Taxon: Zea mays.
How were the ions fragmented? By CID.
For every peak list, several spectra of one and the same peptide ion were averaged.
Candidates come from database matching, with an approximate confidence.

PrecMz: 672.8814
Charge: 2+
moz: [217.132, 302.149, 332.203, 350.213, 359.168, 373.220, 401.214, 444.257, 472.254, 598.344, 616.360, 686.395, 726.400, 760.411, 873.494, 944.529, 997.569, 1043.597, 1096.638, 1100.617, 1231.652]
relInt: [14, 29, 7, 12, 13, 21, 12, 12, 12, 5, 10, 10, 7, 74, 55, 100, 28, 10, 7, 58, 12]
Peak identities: 616.360 (y5) | 760.411 (y7 +SG) | 873.494 (y8 +L) | 944.529 (y9 +A) | 1043.597 (y10 +V) | 1100.617 (y11 +G) | 1231.652 (y12 +M) | 302.149 (b3 +IMG) | 401.214 (b4 +V) | 472.254 (b5 +A) | 598.344 (y5-H2O) | 217.132 (a2) | 373.220 (a4) | 444.257 (a5) | 359.168 (internal MGVA)
Rank 1: IMGVALSGLQIDK, very high
Modified residues: none
Formula: C59H105N15O18S
Explained intensity: 86%
Cleavages seen: 7 of 12
Residues the ladder does not order: S7-G8, L9-K13